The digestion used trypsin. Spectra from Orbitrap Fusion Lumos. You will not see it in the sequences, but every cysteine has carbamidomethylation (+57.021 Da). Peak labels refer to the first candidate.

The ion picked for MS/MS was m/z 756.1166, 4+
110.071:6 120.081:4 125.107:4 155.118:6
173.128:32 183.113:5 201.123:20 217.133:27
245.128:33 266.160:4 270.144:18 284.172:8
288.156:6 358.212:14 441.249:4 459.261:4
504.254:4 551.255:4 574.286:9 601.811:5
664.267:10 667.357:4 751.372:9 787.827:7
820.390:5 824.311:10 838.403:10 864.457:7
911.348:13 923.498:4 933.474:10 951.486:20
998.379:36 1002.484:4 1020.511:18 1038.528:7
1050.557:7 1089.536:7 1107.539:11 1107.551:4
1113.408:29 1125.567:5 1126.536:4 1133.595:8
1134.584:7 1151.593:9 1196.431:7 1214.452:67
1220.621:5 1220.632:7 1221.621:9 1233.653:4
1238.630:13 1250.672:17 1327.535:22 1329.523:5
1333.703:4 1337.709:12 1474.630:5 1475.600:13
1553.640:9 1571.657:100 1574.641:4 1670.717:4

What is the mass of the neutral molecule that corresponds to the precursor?
3020.437 Da, where the mass equals 4 times (m/z − 1.00728).

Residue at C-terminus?
K, that is, lysine.

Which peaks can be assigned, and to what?
y2+ 284.172 | y4+ 504.254 | y6+ 824.311 | y7+ 911.348 | y8+ 998.379 | y9+ 1113.408 | y10+ 1214.452 | y11+ 1327.535 | y11++ 664.267 | y12+ 1474.630 | y13+ 1571.657 | y14+ 1670.717 | b2+ 201.123 | b3+ 288.156 | b9+ 951.486 | b11+ 1151.593 | b12+ 1238.630 | y2-H2O+ 266.160 | y10-H2O+ 1196.431 | y13-H2O+ 1553.640 | b2-H2O+ 183.113 | b3-H2O+ 270.144 | b9-H2O+ 933.474 | b11-H2O+ 1133.595 | b11-NH3+ 1134.584 | b12-H2O+ 1220.632 | b12-NH3+ 1221.621 | b13-H2O+ 1333.703 | b13-H2O++ 667.357 | a2+ 173.128 | internal PF-CO 217.133 | internal PF 245.128 | internal PFL 358.212 | internal PFLT 459.261 | internal PFLTD 574.286 | H immonium 110.071 | F immonium 120.081

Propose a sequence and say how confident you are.
1. LSSIDGLHQISSIVPFLTDSSCCGYHK, very high

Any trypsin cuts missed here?
Zero missed sites.

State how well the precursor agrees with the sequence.
The error is 0.0 ppm relative to the theoretical m/z of 756.1166.